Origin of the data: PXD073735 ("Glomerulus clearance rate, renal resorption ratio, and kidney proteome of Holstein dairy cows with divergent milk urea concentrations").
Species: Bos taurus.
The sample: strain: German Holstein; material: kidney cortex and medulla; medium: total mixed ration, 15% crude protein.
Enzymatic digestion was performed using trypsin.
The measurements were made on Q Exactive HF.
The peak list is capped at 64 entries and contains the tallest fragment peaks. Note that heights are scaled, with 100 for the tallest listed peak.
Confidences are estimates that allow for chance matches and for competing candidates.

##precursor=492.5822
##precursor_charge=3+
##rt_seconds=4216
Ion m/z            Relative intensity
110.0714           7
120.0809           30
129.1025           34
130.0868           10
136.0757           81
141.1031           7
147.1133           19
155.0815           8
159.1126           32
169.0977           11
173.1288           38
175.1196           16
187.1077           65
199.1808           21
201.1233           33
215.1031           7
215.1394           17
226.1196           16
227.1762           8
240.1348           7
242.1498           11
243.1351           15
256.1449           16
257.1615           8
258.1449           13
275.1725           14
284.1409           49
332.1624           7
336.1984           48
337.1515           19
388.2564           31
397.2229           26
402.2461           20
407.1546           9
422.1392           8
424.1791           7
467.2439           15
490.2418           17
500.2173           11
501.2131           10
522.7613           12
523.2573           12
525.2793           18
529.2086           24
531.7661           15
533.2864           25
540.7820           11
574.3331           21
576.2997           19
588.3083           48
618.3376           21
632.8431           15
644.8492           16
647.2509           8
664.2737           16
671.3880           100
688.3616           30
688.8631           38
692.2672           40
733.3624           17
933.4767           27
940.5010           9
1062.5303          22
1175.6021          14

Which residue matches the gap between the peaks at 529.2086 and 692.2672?
The distance between the peaks is 163.0586, which fits the residue mass of tyrosine (Y), 163.0633.

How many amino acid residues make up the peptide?
12 amino acid residues.

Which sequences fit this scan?
#1 C(pam)EGPAYLPWLQK 0.99

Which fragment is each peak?
147.11 = y1; 275.17 = y2; 388.26 = y3; 574.33 = y4; 671.39 = y5; 336.20 = y5++; 529.21 = b5; 692.27 = b6; 129.10 = y1-H2O; 130.09 = y1-NH3; 257.16 = y2-H2O; 258.14 = y2-NH3; 501.21 = a5; 664.27 = a6; 226.12 = int(GPA); 332.16 = int(PAY); 397.22 = int(LPW); 525.28 = int(PWLQ); 136.08 = Y immonium
Probably co-isolated: VSILESLDKWER, charge 3, m/z 492.27; its peaks: 175.12 = y1; 187.11 = b2; 490.24 = y3; 618.34 = y4; 733.36 = y5; 933.48 = y7; 1062.53 = y8; 1175.60 = y9